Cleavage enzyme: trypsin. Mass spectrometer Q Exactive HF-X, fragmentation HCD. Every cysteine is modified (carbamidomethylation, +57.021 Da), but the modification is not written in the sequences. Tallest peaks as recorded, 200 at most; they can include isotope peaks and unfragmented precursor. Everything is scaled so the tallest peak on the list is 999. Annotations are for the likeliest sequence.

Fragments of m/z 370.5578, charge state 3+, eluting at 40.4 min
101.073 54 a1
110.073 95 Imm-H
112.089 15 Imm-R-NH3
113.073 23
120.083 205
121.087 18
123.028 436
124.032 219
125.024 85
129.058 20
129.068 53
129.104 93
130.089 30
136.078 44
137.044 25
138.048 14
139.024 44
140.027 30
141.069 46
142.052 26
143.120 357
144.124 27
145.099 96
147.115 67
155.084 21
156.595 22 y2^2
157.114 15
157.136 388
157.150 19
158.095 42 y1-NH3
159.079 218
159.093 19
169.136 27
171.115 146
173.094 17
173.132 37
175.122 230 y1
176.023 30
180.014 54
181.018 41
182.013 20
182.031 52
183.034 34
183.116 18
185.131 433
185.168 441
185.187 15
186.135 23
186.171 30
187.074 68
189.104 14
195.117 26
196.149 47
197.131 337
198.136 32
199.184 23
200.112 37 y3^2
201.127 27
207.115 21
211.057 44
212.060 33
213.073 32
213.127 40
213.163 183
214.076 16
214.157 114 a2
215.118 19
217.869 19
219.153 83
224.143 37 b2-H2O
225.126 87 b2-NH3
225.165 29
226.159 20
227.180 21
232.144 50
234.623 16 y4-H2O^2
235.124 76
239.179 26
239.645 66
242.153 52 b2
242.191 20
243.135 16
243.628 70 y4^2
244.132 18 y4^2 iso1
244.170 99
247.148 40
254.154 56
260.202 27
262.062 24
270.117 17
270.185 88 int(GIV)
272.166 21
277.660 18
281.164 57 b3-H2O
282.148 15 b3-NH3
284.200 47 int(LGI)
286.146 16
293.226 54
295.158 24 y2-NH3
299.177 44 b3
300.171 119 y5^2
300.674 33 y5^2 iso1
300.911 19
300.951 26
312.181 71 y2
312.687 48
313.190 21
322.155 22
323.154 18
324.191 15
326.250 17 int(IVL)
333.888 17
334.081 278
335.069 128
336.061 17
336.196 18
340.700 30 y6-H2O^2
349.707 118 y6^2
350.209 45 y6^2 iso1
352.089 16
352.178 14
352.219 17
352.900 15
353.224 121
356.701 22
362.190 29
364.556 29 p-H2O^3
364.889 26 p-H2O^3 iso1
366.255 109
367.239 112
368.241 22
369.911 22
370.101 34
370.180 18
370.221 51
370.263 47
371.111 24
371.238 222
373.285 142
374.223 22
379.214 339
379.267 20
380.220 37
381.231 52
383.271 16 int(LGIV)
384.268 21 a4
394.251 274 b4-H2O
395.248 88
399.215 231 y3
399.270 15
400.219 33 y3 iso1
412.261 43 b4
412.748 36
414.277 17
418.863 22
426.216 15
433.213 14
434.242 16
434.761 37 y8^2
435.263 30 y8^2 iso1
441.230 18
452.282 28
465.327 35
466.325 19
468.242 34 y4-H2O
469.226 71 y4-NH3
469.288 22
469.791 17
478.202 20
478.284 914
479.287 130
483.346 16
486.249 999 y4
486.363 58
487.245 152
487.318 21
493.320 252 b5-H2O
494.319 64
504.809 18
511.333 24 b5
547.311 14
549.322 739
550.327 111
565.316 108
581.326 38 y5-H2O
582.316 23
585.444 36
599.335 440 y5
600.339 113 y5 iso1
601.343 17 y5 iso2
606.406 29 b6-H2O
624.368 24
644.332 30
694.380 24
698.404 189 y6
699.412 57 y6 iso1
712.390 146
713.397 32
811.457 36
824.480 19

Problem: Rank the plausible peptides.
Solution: QLGIVLSSHR
Reliability: 0.99
Next best: none

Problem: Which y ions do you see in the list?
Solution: y1, y2, y3, y4, y5, y6 and y8.